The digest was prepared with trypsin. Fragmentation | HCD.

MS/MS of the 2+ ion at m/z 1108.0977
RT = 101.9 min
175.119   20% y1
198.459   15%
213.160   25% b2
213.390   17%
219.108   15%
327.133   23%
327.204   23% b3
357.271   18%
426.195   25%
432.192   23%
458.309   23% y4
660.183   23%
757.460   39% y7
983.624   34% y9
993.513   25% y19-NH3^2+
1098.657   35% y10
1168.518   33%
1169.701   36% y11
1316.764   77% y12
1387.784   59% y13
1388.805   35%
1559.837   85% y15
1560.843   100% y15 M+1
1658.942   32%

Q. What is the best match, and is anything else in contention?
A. VINETVGDAFADLLAVEAVLR
P(correct): 90%

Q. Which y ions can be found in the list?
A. y1, y4, y7, y9, y10, y11, y12, y13 and y15.

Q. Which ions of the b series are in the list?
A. b2 and b3.

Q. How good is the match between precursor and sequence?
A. The theoretical value, m/z 1108.1021, yields a relative error of -3.9 ppm.